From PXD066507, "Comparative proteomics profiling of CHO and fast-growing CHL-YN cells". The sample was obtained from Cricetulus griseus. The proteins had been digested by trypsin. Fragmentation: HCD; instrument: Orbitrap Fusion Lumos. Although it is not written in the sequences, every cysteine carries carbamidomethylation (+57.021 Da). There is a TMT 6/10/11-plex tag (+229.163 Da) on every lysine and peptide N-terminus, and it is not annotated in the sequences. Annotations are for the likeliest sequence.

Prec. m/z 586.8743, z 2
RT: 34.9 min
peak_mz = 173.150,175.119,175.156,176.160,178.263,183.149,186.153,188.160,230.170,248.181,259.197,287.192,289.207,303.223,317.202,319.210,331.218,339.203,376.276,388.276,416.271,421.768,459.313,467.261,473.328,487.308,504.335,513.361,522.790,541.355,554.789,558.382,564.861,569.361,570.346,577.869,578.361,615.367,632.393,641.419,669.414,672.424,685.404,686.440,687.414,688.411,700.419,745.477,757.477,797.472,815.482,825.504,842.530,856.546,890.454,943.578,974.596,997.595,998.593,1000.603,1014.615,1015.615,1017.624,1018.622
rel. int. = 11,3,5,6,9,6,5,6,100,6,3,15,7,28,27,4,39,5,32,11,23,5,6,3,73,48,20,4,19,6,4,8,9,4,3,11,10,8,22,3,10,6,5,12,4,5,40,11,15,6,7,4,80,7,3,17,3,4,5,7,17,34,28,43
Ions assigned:
230.170	intact tag
473.328	y2
487.308	b3
700.419	b5
376.276	y1
317.202	b1
416.271	b2
757.477	y5
686.440	y4
388.276	a2
577.869	p-H2O++
669.414	y4-NH3
578.361	p-NH3++
289.207	a1
856.546	y6
797.472	b6
672.424	a5
459.313	a3
569.361	y3-H2O
570.346	y3-NH3
Assignment: SVAVNPK
Estimated confidence: fairly high
Alternative assignments: nothing close
Modified residues: only the fixed ones
Explained intensity: 45%
Backbone bonds with an ion: 5 of 6
Order not shown by the fragments: V4-N5